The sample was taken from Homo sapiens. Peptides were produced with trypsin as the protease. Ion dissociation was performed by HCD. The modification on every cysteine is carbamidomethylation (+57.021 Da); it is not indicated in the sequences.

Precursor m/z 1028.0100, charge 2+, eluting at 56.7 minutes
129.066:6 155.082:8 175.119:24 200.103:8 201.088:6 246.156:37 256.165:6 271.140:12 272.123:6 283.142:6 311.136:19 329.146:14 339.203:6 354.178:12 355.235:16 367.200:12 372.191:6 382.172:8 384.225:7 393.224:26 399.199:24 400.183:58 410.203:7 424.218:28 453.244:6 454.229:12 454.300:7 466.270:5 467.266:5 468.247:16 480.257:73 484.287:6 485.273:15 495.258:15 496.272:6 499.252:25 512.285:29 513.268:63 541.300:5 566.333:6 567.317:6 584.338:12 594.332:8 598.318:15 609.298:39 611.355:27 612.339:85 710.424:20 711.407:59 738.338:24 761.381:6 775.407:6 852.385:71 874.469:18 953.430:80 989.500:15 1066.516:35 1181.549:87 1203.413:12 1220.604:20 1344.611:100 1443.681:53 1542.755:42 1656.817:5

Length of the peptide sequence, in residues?
The peptide has 19 residues.

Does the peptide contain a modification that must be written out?
Yes, the peptide is modified: deamidation on Q3.

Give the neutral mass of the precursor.
Neutral mass: 2054.005 Da; formula: (m/z − 1.00728) × 2.

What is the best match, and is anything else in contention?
{"GAQ(deam)AAIVVYDITNEESFAR": "99%"}

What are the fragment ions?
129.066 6 b2
155.082 8 none
175.119 24 y1
200.103 8 none
201.088 6 internal-AQ(deam)
246.156 37 y2
256.165 6 internal-AAI
271.140 12 none
272.123 6 internal-AQ(deam)A
283.142 6 none
311.136 19 b4-H2O
329.146 14 b4
339.203 6 none
354.178 12 none
355.235 16 internal-AAIV
367.200 12 none
372.191 6 a5
382.172 8 b5-H2O
384.225 7 none
393.224 26 y3
399.199 24 none
400.183 58 b5
410.203 7 none
424.218 28 none
453.244 6 none
454.229 12 none
454.300 7 none
466.270 5 none
467.266 5 none
468.247 16 none
480.257 73 y4
484.287 6 none
485.273 15 a6
495.258 15 b6-H2O
496.272 6 none
499.252 25 none
512.285 29 none
513.268 63 b6
541.300 5 none
566.333 6 none
567.317 6 none
584.338 12 a7
594.332 8 b7-H2O
598.318 15 none
609.298 39 y5
611.355 27 none
612.339 85 b7
710.424 20 none
711.407 59 b8
738.338 24 y6
761.381 6 none
775.407 6 none
852.385 71 y7
874.469 18 b9
953.430 80 y8
989.500 15 b10
1066.516 35 y9
1181.549 87 y10
1203.413 12 none
1220.604 20 none
1344.611 100 y11
1443.681 53 y12
1542.755 42 y13
1656.817 5 none